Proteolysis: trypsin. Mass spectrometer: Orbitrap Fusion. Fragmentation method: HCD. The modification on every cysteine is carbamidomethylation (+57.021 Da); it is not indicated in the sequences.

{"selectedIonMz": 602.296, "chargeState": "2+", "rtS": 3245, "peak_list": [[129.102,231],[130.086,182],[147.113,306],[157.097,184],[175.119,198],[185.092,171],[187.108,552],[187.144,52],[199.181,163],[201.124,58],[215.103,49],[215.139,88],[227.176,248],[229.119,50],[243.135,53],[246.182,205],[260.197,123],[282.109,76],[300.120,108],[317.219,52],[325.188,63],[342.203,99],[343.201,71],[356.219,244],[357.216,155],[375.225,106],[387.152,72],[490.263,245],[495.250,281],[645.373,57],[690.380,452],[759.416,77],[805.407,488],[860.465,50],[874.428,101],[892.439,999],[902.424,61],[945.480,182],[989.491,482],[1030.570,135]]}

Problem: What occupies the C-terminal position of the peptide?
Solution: Arginine, i.e. R.

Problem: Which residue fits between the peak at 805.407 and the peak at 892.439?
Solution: A difference of 87.032 is observed; it matches serine (S), residue mass 87.032.

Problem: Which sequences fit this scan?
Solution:
- DVPSDSLSVER	very strong

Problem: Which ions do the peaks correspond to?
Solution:
m/z 157.097: int PS-CO
m/z 175.119: y1
m/z 185.092: int PS
m/z 187.108: a2
m/z 201.124: int SL
m/z 215.103: b2
m/z 229.119: int VE
m/z 282.109: int PSD-H2O
m/z 300.120: int PSD
m/z 387.152: int PSDS
m/z 490.263: y4
m/z 495.250: y9++
m/z 690.380: y6
m/z 805.407: y7
m/z 874.428: y8-H2O
m/z 892.439: y8
m/z 989.491: y9
Apparently also in the isolation window: FRELVNEGLK [z=2] - y1 147.113, y2 260.197, y3 317.219, b5 645.373, b6 759.416, b8 945.480